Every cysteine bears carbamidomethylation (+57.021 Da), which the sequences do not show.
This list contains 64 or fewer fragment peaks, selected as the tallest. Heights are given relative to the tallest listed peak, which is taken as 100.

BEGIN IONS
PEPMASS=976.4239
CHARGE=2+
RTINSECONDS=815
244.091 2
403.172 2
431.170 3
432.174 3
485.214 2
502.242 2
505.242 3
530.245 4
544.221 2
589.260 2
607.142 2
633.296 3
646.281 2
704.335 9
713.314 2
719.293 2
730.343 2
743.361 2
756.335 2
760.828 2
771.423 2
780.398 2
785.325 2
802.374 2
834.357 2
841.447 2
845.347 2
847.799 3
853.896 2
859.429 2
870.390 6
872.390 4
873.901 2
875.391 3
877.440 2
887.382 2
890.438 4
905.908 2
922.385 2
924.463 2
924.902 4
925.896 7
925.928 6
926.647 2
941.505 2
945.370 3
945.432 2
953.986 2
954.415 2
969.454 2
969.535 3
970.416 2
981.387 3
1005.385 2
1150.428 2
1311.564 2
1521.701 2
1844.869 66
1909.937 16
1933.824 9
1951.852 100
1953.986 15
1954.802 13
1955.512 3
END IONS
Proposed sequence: GGCGVVGGGGSCGSVAGAGGTDR
Probability: 0.90
Modifications: only the fixed ones; Elemental formula: C73H122N28O31S2; Calculated monoisotopic mass: 1950.8272 Da; Bonds covered: 8 of 22; Neutral mass: 1950.833 Da
Assigned peaks: p 1951.852, y8 704.335, b6 530.245, y10 890.438, y5 505.242, b5 431.170, y7 633.296, y13-NH3^2 589.260, b12 1005.385, b11 845.347, y15-NH3^2 646.281, y18 1521.701, y19-NH3^2 802.374

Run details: Organism: Mus musculus. Sample conditions: material: bone marrow myeloma cells; treatment: immunoprecipitation with anti-YBX1 antibody; extract: YBX1 immunoprecipitate, in-gel trypsin digest. The digesting enzyme was trypsin. Instrument and fragmentation method: Q Exactive HF, CID.